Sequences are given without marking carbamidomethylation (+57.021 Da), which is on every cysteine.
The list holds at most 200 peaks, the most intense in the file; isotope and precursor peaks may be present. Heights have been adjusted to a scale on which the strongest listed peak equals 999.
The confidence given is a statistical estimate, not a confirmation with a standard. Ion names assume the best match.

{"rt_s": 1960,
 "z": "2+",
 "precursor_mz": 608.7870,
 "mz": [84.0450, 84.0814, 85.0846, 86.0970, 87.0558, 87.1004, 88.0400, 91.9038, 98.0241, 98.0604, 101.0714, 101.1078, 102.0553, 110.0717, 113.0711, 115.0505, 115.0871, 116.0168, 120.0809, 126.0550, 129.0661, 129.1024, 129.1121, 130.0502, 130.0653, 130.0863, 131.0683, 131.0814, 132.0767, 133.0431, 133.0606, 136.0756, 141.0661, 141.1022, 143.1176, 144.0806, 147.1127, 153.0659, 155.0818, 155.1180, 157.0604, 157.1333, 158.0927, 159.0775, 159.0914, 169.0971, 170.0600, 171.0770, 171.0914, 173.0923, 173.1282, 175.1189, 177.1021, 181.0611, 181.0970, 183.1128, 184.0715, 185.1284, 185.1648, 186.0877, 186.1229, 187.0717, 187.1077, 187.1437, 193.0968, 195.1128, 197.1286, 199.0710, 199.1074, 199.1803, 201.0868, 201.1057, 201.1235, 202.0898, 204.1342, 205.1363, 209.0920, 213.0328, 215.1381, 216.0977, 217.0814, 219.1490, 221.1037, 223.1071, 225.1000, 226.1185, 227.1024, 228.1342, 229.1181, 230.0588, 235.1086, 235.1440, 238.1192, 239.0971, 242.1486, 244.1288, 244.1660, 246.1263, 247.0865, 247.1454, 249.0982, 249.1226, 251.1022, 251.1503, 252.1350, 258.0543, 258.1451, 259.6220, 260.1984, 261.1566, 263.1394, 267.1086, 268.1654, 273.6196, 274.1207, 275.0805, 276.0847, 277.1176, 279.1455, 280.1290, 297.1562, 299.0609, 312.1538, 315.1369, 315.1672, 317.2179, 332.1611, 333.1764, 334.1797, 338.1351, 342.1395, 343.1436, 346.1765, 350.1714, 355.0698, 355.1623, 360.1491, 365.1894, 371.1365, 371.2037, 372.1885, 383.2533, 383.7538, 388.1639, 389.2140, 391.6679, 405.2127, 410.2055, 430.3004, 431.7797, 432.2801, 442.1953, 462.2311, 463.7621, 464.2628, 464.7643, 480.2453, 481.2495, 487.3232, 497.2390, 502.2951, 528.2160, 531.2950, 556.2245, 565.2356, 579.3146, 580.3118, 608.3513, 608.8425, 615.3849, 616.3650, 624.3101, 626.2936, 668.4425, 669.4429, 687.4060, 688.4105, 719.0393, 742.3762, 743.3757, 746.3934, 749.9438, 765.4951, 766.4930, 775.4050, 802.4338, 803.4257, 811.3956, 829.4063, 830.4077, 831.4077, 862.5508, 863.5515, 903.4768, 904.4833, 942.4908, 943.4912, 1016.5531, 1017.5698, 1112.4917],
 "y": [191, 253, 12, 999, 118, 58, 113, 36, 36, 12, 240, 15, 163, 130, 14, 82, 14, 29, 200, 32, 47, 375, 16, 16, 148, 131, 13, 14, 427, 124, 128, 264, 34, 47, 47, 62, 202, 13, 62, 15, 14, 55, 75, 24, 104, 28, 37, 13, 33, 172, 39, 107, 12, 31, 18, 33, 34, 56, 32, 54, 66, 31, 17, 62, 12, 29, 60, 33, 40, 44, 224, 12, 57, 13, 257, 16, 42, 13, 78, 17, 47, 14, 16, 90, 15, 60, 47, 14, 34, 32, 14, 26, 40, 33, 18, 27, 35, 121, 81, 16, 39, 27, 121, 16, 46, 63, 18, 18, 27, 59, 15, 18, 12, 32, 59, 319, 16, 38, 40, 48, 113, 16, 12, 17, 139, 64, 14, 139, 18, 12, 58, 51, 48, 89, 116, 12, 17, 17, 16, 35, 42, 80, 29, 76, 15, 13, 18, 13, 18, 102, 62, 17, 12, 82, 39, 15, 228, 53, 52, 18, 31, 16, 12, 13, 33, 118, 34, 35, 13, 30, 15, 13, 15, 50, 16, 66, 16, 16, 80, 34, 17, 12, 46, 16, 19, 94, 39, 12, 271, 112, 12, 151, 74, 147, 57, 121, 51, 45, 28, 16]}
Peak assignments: 147.11 -> y1 +K, 204.13 -> y2 +G, 333.18 -> y3 +E, 480.25 -> y4 +F, 579.31 -> y5 +V, 742.38 -> y6 +Y, 829.41 -> y7 +S, 942.49 -> y8 +I, 275.08 -> b2 +NC, 388.16 -> b3 +I, 129.10 -> y1-H2O, 130.09 -> y1-NH3, 186.12 -> y2-H2O, 187.11 -> y2-NH3, 315.17 -> y3-H2O, 462.23 -> y4-H2O, 811.40 -> y7-H2O, 258.05 -> b2-NH3, 371.14 -> b3-NH3, 87.06 -> a1, 247.09 -> a2, 332.16 -> int(SYV-H2O), 350.17 -> int(SYV), 410.21 -> int(YVF), 497.24 -> int(SYVF), 84.05 -> E-H2O immonium, 84.08 -> K-NH3 immonium, 86.10 -> L/I immonium, 101.11 -> K immonium, 102.06 -> E immonium, 120.08 -> F immonium, 133.04 -> C(cam) immonium, 136.08 -> Y immonium, 85.08 -> K-NH3 immonium iso1, 87.10 -> L/I immonium iso1, 205.14 -> y2 iso1, 276.08 -> b2 iso1, 334.18 -> y3 iso1, 481.25 -> y4 iso1, 743.38 -> y6 iso1, 830.41 -> y7 iso1, 831.41 -> y7 iso2, 943.49 -> y8 iso1
Match: NCISYVFEGK
Probability correct: 99%
Mods: only the fixed ones
Molecular formula: C54H81N13O17S
Calculated mass: 1215.5594 Da
Mass error: +0.0 ppm
Matched intensity: 43%
Bonds covered: 8 of 9
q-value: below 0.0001
Protein: Myotubularin-related protein 5 (SBF1, O95248)
Precursor neutral mass: 1215.559 Da

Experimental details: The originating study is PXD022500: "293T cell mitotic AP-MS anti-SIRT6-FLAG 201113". The sample derives from Homo sapiens. Sample details: strain: HEK293T; material: cells; treatment: paclitaxel (mitotic arrest); time: mitosis; medium: DMEM with 10% fetal bovine serum; extract: anti-FLAG immunoprecipitation, in-gel digest. Digest: trypsin. Acquisition: HCD on Q Exactive HF.